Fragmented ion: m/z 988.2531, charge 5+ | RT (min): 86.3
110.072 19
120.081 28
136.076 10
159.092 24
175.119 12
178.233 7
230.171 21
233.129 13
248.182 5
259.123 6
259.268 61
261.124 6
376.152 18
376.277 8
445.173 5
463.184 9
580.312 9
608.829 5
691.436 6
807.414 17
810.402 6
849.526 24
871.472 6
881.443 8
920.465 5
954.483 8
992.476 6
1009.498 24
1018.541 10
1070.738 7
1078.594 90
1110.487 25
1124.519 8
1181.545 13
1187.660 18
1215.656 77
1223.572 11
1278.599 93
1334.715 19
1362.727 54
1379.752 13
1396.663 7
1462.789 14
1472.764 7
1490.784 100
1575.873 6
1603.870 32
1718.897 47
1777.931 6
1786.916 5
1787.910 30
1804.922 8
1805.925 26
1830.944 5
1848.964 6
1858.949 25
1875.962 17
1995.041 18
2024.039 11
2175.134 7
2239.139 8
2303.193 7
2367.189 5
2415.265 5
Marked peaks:
175.119 y(1) +R
580.312 y(4) +LYE
810.402 y(6) +TE
881.443 y(7) +A
1009.498 y(8) +Q
1124.519 y(9) +D
1181.545 y(10) +G
1278.599 y(11) +P
849.526 b(3) +(+229.16)-FK(+229.16)D
1078.594 b(5) +ND
1215.656 b(6) +H
1362.727 b(7) +F
1490.784 b(8) +Q
1603.870 b(9) +L
1718.897 b(10) +N(+0.98)
1805.925 b(11) +S
2024.039 b(13) +AF
992.476 y(8)-NH3
1472.764 b(8)-H2O
1787.910 b(11)-H2O
1858.949 b(12)-H2O
1187.660 a(6)
1462.789 a(8)
1575.873 a(9)
1777.931 a(11)
233.129 PY-CO internal
261.124 PY internal
376.152 PYD internal
463.184 PYDS internal
110.072 immonium H
120.081 immonium F
136.076 immonium Y
159.092 immonium W
230.171 tag ion
Shortlist:
  (+229.16)-FK(+229.16)DNDHFQLN(+0.98)SAFPYDSWGELSAYDN(+0.98)HPGDQATELYER: 55%
  (+229.16)-FK(+229.16)DNDHFQLN(+0.98)SAFPYDSWGELSAYDNHPGDQATELYER via the M+1 peak: 30%
A deamidated peptide is hard to tell from a heavier isotope of the unmodified one.
From protein: Uncharacterized protein YteA (yteA, P42408); Residues: 25-62; Species: Bacillus subtilis; Neutral mass: 4936.229 Da

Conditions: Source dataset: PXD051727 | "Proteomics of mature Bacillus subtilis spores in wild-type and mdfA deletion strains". Taxonomy: Bacillus subtilis PY79. Sample details: strain: PY79; material: mature spores; extract: high pH reversed-phase peptide fraction; fraction: 4. Proteins were subjected to digestion with trypsin. MS/MS acquired on Orbitrap Fusion.